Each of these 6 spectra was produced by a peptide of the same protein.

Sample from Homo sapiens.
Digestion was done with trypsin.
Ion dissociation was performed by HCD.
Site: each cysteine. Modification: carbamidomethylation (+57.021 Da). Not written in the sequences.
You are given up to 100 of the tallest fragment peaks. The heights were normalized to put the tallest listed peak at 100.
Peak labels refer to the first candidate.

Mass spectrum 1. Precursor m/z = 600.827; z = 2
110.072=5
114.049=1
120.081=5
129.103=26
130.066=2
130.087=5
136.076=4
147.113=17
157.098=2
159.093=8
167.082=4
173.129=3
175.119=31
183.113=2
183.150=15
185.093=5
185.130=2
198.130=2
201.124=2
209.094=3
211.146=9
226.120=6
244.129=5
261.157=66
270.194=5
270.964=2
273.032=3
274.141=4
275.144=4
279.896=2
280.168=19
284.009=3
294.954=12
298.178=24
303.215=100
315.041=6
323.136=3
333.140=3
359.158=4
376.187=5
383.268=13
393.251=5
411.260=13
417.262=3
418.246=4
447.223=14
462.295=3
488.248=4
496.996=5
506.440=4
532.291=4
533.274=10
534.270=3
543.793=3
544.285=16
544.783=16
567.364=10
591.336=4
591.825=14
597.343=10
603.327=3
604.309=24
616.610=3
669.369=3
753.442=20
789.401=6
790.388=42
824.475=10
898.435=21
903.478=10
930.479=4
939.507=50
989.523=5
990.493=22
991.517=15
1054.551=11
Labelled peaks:
m/z 175.119: y1
m/z 303.215: y2
m/z 418.246: y3
m/z 533.274: y4
m/z 604.309: y5
m/z 790.388: y6
m/z 903.478: y7
m/z 990.493: y8
m/z 544.285: y9(2+)
m/z 211.146: b2
m/z 298.178: b3
m/z 411.260: b4
m/z 597.343: b5
m/z 898.435: b8
m/z 280.168: b3-H2O
m/z 393.251: b4-H2O
m/z 183.150: a2
m/z 383.268: a4
m/z 591.825: p-H2O(2+)
m/z 157.098: int. PS-CO
m/z 167.082: int. PS-H2O
m/z 173.129: int. SL-CO
m/z 183.113: int. SL-H2O
m/z 185.093: int. PS
m/z 201.124: int. SL
m/z 244.129: int. N[+0.9840]K
m/z 359.158: int. DN[+0.9840]K
m/z 159.093: imm W
m/z 544.783: y9(2+) 13C
Candidate peptides: {"LPSLWADN[+0.9840]KR": 0.90}

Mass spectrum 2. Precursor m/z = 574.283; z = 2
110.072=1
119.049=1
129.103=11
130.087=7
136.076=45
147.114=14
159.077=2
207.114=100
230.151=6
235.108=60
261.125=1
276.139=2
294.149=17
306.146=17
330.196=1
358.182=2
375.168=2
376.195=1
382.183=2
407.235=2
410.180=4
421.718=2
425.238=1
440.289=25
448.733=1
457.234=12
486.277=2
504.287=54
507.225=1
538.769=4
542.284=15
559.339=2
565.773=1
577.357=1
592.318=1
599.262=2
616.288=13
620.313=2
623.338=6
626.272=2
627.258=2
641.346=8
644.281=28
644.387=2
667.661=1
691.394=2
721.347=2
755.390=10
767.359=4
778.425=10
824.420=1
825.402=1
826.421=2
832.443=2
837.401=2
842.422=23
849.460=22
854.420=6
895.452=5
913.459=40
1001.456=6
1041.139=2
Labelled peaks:
m/z 147.114: y1
m/z 294.149: y2
m/z 407.235: y3
m/z 504.287: y4
m/z 641.346: y5
m/z 755.390: y6
m/z 842.422: y7
m/z 421.718: y7(2+)
m/z 913.459: y8
m/z 457.234: y8(2+)
m/z 538.769: y9(2+)
m/z 235.108: b2
m/z 306.146: b3
m/z 507.225: b5
m/z 644.281: b6
m/z 854.420: b8
m/z 1001.456: b9
m/z 129.103: y1-H2O
m/z 130.087: y1-NH3
m/z 230.151: y2-CH4SO
m/z 276.139: y2-H2O
m/z 440.289: y4-CH4SO
m/z 486.277: y4-H2O
m/z 691.394: y6-CH4SO
m/z 778.425: y7-CH4SO
m/z 825.402: y7-NH3
m/z 849.460: y8-CH4SO
m/z 895.452: y8-H2O
m/z 425.238: y8-CH4SO(2+)
m/z 375.168: b4-H2O
m/z 626.272: b6-H2O
m/z 627.258: b6-NH3
m/z 207.114: a2
m/z 616.288: a6
m/z 826.421: a8
m/z 542.284: p-CH4SO(2+)
m/z 565.773: p-NH3(2+)
m/z 159.077: int. AS
m/z 358.182: int. PIM[+15.9949]
m/z 410.180: int. ASNH
m/z 110.072: imm H
m/z 136.076: imm Y
Candidate peptides: {"AYASNHPIM[+15.9949]K": 0.99}

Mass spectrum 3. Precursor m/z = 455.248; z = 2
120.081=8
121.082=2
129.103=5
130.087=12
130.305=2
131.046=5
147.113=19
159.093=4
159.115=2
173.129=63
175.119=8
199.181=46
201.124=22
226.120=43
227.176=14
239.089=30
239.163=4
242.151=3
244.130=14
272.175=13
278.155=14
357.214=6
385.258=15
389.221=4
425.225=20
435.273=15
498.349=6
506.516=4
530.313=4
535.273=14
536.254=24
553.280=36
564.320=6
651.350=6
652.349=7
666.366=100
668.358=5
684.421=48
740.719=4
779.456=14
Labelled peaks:
m/z 147.113: y1
m/z 278.155: y2
m/z 425.225: y3
m/z 553.280: y4
m/z 666.366: y5
m/z 779.456: y6
m/z 131.046: b1
m/z 244.130: b2
m/z 357.214: b3
m/z 129.103: y1-H2O
m/z 130.087: y1-NH3
m/z 535.273: y4-H2O
m/z 536.254: y4-NH3
m/z 226.120: b2-H2O
m/z 199.181: int. LI-CO
m/z 227.176: int. LI
m/z 242.151: int. IQ
m/z 389.221: int. IQF
m/z 120.081: imm F
Candidate peptides: {"[+43.0058]-SLIQFMK": 0.99}

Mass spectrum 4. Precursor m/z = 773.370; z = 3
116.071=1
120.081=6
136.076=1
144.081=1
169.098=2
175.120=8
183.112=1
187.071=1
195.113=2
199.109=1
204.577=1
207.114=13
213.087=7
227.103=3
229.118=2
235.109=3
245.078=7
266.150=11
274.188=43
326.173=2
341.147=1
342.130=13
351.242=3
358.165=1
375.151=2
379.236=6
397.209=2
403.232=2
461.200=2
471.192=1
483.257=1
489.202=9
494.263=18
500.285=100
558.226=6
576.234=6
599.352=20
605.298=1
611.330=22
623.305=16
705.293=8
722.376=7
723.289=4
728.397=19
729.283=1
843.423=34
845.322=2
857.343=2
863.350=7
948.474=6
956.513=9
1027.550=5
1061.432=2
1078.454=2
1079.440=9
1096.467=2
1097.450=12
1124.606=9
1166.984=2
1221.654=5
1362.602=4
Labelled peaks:
m/z 175.120: y1
m/z 274.188: y2
m/z 403.232: y3
m/z 500.285: y4
m/z 599.352: y5
m/z 728.397: y6
m/z 843.423: y7
m/z 956.513: y8
m/z 1027.550: y9
m/z 1124.606: y10
m/z 1221.654: y11
m/z 611.330: y11(2+)
m/z 235.109: b2
m/z 576.234: b5
m/z 1097.450: b10
m/z 1362.602: b13
m/z 483.257: y4-NH3
m/z 558.226: b5-H2O
m/z 705.293: b6-H2O
m/z 1079.440: b10-H2O
m/z 207.114: a2
m/z 169.098: int. PA
m/z 187.071: int. GE
m/z 195.113: int. PP
m/z 199.109: int. EP-CO
m/z 213.087: int. PD
m/z 227.103: int. EP
m/z 229.118: int. LD
m/z 245.078: int. DQ[+0.9840]
m/z 266.150: int. PPA
m/z 326.173: int. EVP
m/z 342.130: int. PDQ[+0.9840]
m/z 358.165: int. LDE
m/z 375.151: int. STGE
m/z 379.236: int. PPAL
m/z 397.209: int. PALD
m/z 489.202: int. FPDQ[+0.9840]
m/z 494.263: int. PPALD
m/z 623.305: int. PPALDE
m/z 120.081: imm F
Candidate peptides: {"SFPDQ[+0.9840]FSTGEPPALDEVPEVR": 0.99}

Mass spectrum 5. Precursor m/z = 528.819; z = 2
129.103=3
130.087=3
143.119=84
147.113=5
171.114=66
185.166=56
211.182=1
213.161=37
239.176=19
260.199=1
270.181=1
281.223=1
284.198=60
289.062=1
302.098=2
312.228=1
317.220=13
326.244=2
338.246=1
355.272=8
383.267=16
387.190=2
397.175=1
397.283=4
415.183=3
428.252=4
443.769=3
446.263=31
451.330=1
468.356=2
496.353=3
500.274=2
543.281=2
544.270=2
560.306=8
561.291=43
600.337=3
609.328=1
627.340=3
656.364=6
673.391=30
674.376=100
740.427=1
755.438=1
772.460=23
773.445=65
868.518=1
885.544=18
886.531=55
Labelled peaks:
m/z 147.113: y1
m/z 260.199: y2
m/z 317.220: y3
m/z 446.263: y4
m/z 561.291: y5
m/z 674.376: y6
m/z 773.445: y7
m/z 886.531: y8
m/z 443.769: y8(2+)
m/z 171.114: b2
m/z 284.198: b3
m/z 383.267: b4
m/z 496.353: b5
m/z 740.427: b7
m/z 129.103: y1-H2O
m/z 130.087: y1-NH3
m/z 428.252: y4-H2O
m/z 543.281: y5-H2O
m/z 544.270: y5-NH3
m/z 656.364: y6-H2O
m/z 755.438: y7-H2O
m/z 868.518: y8-H2O
m/z 143.119: a2
m/z 355.272: a4
m/z 468.356: a5
m/z 185.166: int. VI-CO
m/z 213.161: int. VI
m/z 302.098: int. N[+0.9840]EG
m/z 312.228: int. VIV
m/z 326.244: int. IVL
m/z 415.183: int. LN[+0.9840]EG
Candidate peptides: {"AVIVLN[+0.9840]EGIK": 0.99}

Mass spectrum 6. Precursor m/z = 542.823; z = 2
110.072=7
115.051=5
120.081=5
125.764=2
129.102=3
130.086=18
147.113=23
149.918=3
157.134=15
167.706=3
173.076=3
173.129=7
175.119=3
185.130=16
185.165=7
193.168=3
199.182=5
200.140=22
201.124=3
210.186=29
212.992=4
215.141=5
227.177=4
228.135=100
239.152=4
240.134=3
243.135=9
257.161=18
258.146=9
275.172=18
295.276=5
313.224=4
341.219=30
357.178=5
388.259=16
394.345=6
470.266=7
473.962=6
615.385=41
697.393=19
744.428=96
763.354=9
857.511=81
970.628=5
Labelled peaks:
m/z 147.113: y1
m/z 275.172: y2
m/z 388.259: y3
m/z 615.385: y5
m/z 744.428: y6
m/z 857.511: y7
m/z 115.051: b1
m/z 228.135: b2
m/z 341.219: b3
m/z 470.266: b4
m/z 697.393: b6
m/z 129.102: y1-H2O
m/z 130.086: y1-NH3
m/z 257.161: y2-H2O
m/z 258.146: y2-NH3
m/z 200.140: a2
m/z 313.224: a3
m/z 199.182: int. II-CO
m/z 215.141: int. IE-CO
m/z 227.177: int. II
m/z 243.135: int. IE
m/z 357.178: int. IEN
Candidate peptides: {"[+43.0058]-AIIENLIQK": 0.99}

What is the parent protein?
Carboxypeptidase D (CPD, O75976).

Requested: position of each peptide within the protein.
SFPDQFSTGEPPALDEVPEVR (219-239), AYASNHPIMK (294-303), SLIQFMK (784-790), AIIENLIQK (1078-1086), LPSLWADNKR (1193-1202), AVIVLNEGIK (1230-1239).

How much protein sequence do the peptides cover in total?
Out of 1380 residues, 67; that is 5%.